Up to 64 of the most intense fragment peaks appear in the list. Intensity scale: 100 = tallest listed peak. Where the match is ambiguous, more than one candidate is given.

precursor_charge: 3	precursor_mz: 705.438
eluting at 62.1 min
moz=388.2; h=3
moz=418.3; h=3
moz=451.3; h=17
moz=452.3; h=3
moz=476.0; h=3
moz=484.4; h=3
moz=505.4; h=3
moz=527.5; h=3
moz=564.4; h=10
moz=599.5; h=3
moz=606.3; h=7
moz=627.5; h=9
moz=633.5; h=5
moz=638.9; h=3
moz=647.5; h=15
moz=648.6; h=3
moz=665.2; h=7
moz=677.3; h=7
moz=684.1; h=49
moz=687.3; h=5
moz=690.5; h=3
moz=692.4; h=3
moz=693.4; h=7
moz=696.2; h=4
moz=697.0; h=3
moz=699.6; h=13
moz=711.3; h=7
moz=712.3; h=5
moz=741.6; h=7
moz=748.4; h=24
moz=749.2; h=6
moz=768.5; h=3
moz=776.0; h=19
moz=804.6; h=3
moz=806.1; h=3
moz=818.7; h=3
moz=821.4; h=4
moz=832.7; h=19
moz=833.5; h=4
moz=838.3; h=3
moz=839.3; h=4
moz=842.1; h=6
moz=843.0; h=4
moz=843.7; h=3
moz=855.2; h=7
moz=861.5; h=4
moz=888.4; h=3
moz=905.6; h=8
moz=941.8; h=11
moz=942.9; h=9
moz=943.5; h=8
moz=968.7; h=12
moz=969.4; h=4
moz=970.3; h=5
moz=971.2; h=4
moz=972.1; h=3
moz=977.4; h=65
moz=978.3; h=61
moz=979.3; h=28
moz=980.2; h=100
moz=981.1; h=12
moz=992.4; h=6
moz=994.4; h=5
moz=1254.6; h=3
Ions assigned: 451.3 y1, 564.4 y2, 693.4 y3, 821.4 y4, 627.5 y5 2+, 684.1 y6 2+, 741.6 y7 2+, 855.2 y9 2+, 505.4 b2, 633.5 b3, 748.4 b4, 861.5 b5, 647.5 b6 2+, 776.0 b8 2+, 832.7 b9 2+, 699.6 precursor-H2O 3+, 452.3 y1 M+1, 749.2 b4 M+1
Possible sequences: {"[TMTpro]-TVQDLK[TMTpro]QEIK[TMTpro]": "near certain"}
Mods: a TMTpro tag on the N-terminus, a TMTpro tag on K6 and a TMTpro tag on K10
Molecular formula: C76[13C]21H167N17[15N]6O27
Monoisotopic mass: 2113.2928 Da
Share of listed intensity explained: 33%
Backbone bonds with an ion: 9 of 9
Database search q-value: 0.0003
Stretches of unproven order: none

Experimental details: The origin of the sample is Homo sapiens. Experimental condition: strain: neuroblastoma cell line expressing inducible ALK-BirA*; material: cells; extract: streptavidin pull-down of biotinylated proteins. The digesting enzyme was trypsin. Setup: Orbitrap Fusion Lumos, CID. Fragment m/z values are accurate only to about 0.5.